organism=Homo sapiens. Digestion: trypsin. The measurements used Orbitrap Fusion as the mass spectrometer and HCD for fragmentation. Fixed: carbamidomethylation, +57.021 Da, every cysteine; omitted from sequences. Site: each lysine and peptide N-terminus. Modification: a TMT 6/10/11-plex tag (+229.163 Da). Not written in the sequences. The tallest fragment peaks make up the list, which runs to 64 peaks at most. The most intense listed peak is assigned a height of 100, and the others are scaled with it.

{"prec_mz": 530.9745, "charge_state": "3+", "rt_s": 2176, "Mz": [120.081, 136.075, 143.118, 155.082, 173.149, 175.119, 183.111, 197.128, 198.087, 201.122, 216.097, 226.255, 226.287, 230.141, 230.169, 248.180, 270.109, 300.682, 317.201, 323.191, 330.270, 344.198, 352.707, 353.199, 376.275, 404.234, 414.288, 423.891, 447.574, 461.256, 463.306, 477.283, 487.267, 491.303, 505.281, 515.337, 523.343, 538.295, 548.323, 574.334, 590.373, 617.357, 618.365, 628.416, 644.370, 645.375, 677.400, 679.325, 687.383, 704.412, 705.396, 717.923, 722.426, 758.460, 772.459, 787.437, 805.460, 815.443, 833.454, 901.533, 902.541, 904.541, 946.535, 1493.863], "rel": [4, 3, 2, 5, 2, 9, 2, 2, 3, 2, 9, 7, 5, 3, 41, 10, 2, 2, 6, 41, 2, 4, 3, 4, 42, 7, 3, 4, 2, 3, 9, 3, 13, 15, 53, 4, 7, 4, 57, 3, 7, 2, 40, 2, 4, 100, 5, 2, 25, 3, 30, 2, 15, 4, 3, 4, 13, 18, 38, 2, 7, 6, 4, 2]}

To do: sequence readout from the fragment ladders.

The 3+ precursor at m/z 530.9745 corresponds to a neutral mass of 1589.902 Da.

y series (read from the C-terminus; start 19.018, water plus a proton):
y1 376.275: +357.257 = K(+229.16)
y2 491.303: +115.028 = D
y3 548.323: +57.020 = G
y4 645.375: +97.052 = P
y5 758.460: +113.085 = L/I
Between the last y ion and the whole peptide (MH+): 832.45 = a gap of unknown composition

The b ions, taken from the N-terminus, build up from a proton (1.007):
b1 317.201: +316.194 = S with the terminal +229.16
b2 404.234: +87.033 = S
b3 505.281: +101.047 = T
b4 618.365: +113.084 = L/I
b5 705.396: +87.031 = S
b6 833.454: +128.058 = Q
b7 946.535: +113.081 = L/I

Spectrum assigned to SSTLSQLPGDK (calc. 1589.903 Da). Telling L from I takes more than these masses.

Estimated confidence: secure, 99%
Assignments: y1 +K = 376.275, y2 +D = 491.303, y3 +G = 548.323, y4 +P = 645.375, y4²⁺ = 323.191, y5 +L = 758.460, b1 +S = 317.201, b2 +S = 404.234, b3 +T = 505.281, b4 +L = 618.365, b5 +S = 705.396, b6 +Q = 833.454, b7 +L = 946.535, b3-H2O = 487.267, b5-H2O = 687.383, b6-H2O = 815.443, a3 = 477.283, a4 = 590.373, a5 = 677.400, a6 = 805.460, internal PG = 155.082, internal LS-H2O = 183.111, internal SQ-H2O = 198.087, internal LS = 201.122, internal SQ = 216.097, internal PGD = 270.109, intact tag = 230.169